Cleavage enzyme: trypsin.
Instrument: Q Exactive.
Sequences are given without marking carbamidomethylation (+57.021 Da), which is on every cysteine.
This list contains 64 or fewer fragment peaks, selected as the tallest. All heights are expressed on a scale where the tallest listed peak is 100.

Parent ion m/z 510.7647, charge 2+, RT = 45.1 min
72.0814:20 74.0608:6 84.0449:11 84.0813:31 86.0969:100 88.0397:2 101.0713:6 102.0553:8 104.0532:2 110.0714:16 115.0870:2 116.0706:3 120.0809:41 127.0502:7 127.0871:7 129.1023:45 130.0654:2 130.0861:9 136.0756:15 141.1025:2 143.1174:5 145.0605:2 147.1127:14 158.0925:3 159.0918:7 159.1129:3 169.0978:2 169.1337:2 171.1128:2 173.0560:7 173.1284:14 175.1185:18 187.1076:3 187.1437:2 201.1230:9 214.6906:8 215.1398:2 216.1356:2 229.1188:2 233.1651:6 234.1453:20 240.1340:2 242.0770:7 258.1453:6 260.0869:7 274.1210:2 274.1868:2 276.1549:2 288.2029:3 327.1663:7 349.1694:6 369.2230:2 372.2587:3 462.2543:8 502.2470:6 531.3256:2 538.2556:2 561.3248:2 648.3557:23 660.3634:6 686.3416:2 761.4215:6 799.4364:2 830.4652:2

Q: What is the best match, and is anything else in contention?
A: GDSLSVLDSK, high, 99%

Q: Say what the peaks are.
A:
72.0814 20 imm V
74.0608 6 n/a
84.0449 11 n/a
84.0813 31 imm K-NH3
86.0969 100 imm L/I
88.0397 2 imm D
101.0713 6 n/a
102.0553 8 n/a
104.0532 2 n/a
110.0714 16 n/a
115.0870 2 n/a
116.0706 3 n/a
120.0809 41 n/a
127.0502 7 n/a
127.0871 7 n/a
129.1023 45 y(1)-H2O
130.0654 2 n/a
130.0861 9 y(1)-NH3
136.0756 15 n/a
141.1025 2 n/a
143.1174 5 n/a
145.0605 2 a(2)
147.1127 14 y(1)
158.0925 3 n/a
159.0918 7 n/a
159.1129 3 int(SV-CO)
169.0978 2 int(SV-H2O)
169.1337 2 n/a
171.1128 2 n/a
173.0560 7 b(2)
173.1284 14 int(SL-CO)
175.1185 18 n/a
187.1076 3 int(SV)
187.1437 2 n/a
201.1230 9 int(SL)
214.6906 8 n/a
215.1398 2 n/a
216.1356 2 y(2)-H2O
229.1188 2 int(LD)
233.1651 6 n/a
234.1453 20 y(2)
240.1340 2 n/a
242.0770 7 b(3)-H2O
258.1453 6 n/a
260.0869 7 b(3)
274.1210 2 n/a
274.1868 2 n/a
276.1549 2 n/a
288.2029 3 n/a
327.1663 7 n/a
349.1694 6 y(3)
369.2230 2 n/a
372.2587 3 n/a
462.2543 8 y(4)
502.2470 6 prec-NH3 2+
531.3256 2 n/a
538.2556 2 n/a
561.3248 2 y(5)
648.3557 23 y(6)
660.3634 6 n/a
686.3416 2 n/a
761.4215 6 n/a
799.4364 2 n/a
830.4652 2 y(8)-H2O

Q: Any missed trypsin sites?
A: Missed sites: 0.

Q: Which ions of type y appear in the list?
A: y1, y2, y3, y4, y5 and y6.

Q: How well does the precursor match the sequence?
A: Since the calculated m/z is 510.7640, the error works out to +1.3 ppm.

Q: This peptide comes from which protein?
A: Vesicle-trafficking protein SEC22b (DPMN_148282, A0A9D4FBK0), residues 162 to 171.